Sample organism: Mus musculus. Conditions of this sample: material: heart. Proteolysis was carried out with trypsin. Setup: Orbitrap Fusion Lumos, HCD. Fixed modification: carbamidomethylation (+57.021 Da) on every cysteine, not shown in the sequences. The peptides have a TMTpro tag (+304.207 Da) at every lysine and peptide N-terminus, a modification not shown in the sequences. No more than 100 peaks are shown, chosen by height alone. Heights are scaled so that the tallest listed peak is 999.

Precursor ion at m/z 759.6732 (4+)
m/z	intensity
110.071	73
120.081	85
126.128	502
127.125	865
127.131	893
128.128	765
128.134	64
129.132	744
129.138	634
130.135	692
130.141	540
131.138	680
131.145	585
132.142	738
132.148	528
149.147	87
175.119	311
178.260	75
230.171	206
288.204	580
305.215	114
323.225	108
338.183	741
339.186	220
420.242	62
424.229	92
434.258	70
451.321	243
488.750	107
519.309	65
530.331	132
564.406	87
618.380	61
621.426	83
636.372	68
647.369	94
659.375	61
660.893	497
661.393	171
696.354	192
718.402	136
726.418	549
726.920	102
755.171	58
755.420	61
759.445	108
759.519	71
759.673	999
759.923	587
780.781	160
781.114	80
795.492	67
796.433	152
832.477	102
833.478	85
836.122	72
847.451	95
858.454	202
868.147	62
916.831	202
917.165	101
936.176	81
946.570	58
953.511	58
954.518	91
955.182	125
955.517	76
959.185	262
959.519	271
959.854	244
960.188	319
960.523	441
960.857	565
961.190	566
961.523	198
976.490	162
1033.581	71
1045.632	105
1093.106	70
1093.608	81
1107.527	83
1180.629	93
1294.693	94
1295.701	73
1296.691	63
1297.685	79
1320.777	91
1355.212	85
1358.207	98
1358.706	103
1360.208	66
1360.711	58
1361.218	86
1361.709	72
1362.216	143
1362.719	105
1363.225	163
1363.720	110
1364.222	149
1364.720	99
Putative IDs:
1. EFDLTKEEDLAALRHEIELR (0.99)
Elemental formula: C122[13C]14H221N31[15N]4O42; Calculated mass: 3034.6584 Da; Precursor error: +1.7 ppm; Intensity explained: 60%; Bond coverage: 10 of 19; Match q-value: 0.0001; Order taken from the database: F2-D3, L4-K6, L10-R14, I17-E18
Annotation: 175.12 y1; 288.20 y2; 530.33 y4; 659.38 y5; 796.43 y6; 1320.78 y11; 660.89 y11^2; 718.40 y12^2; 847.45 y14^2; 780.78 y17^3; 868.15 y19^3; 434.26 b1; 696.35 b3; 858.45 b9^2; 836.12 b16^3; 916.83 b18^3; 954.52 b19^3; 755.17 precursor-H2O^4; 755.42 precursor-NH3^4; 759.67 precursor^4; 110.07 imm(H); 120.08 imm(F); 305.22 tag ion; 126.13 tag reporter; 127.13 tag reporter; 127.13 tag reporter; 128.13 tag reporter; 128.13 tag reporter; 129.13 tag reporter; 129.14 tag reporter; 130.14 tag reporter; 130.14 tag reporter; 131.14 tag reporter; 131.15 tag reporter; 132.14 tag reporter; 132.15 tag reporter; 661.39 y11^2 13C; 759.92 precursor^4 13C; 781.11 y17^3 13C; 917.17 b18^3 13C